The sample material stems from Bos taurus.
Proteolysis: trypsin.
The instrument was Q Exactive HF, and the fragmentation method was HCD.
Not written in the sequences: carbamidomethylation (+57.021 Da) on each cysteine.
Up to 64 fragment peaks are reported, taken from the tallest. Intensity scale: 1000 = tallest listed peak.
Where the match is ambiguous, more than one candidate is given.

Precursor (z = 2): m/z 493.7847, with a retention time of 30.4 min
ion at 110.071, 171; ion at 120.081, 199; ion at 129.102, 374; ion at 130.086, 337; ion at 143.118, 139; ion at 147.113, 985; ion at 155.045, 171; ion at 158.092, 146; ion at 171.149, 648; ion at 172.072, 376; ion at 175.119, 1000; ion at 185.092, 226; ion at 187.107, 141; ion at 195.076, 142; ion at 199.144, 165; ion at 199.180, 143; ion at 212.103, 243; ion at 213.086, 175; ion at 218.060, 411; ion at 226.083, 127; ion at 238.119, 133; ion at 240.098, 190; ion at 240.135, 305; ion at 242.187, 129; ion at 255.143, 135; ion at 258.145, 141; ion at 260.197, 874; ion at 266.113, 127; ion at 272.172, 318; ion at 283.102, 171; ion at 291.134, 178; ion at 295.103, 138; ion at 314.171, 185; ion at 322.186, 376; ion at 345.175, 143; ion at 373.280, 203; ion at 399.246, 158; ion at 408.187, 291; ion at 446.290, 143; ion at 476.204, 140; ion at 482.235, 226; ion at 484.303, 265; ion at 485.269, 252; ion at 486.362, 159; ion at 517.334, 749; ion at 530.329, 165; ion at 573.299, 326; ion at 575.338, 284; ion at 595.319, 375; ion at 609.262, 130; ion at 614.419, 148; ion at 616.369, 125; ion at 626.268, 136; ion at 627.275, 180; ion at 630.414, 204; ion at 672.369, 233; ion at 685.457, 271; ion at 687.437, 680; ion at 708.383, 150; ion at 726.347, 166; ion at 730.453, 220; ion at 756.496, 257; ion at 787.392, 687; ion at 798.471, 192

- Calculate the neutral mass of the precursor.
  It is 985.555 Da, since (m/z − 1.00728) × 2 gives that value.

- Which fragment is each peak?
  y(1) (147.113), y(2) (260.197), y(3) (373.280), y(5) (517.334), y(6) (630.414), y(7) (687.437), b(2) (172.072), y(1)-H2O (129.102), y(1)-NH3 (130.086), y(2)-H2O (242.187), y(8)-NH3 (798.471), y(8)-H2O++ (399.246), b(2)-NH3 (155.045), b(3)-NH3 (283.102), prec-NH3++ (485.269), int(LGS-H2O) (240.135), int(LGS) (258.145)

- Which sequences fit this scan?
  GNQGLGSLIK - secure
Probable co-eluting peptide: QTAAQLILK (2+, m/z 493.31): y(4) (486.362), y(5) (614.419), y(6) (685.457), y(7) (756.496)